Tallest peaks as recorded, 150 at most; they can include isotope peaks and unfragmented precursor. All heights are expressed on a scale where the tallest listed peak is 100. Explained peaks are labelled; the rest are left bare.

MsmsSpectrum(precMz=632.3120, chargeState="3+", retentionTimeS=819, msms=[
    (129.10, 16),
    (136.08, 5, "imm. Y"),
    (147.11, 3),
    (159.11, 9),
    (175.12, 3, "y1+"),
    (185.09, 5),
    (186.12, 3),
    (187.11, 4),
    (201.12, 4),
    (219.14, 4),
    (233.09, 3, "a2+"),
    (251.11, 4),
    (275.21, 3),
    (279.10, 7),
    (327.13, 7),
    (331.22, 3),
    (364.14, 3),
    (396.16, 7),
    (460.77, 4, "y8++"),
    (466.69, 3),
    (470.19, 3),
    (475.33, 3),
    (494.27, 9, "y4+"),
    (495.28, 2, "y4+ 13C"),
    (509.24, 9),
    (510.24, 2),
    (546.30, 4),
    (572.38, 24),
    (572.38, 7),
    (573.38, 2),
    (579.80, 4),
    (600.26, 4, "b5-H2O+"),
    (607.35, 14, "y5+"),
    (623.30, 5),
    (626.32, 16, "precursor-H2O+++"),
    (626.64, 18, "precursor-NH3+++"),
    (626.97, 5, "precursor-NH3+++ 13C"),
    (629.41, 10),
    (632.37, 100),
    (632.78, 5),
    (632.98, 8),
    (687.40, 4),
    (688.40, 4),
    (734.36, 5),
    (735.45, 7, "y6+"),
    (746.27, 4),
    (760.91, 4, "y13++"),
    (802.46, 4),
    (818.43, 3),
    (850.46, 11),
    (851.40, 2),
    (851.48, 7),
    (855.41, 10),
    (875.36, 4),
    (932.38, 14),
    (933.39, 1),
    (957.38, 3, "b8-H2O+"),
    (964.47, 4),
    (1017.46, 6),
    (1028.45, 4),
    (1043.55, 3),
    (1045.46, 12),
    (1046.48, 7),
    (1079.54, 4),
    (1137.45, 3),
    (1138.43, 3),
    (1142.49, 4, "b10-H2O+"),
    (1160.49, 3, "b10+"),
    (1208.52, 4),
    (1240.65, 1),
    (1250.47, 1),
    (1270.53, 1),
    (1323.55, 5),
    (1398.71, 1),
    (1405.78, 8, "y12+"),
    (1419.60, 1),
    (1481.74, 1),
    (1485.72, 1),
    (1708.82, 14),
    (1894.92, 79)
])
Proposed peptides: {"EMNDKEIDGQKLYVGR": "90%"}
Precursor mass error: -6.0 ppm | Explained intensity: 18% | Bonds covered: 7 of 15 | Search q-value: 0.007

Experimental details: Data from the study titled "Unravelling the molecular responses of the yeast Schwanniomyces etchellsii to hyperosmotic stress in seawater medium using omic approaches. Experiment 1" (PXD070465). The sample: organism: Schwanniomyces etchellsii; strain: CECT 11406; material: yeast cells. The protease used was trypsin. Note that the instrument was TripleTOF 6600+.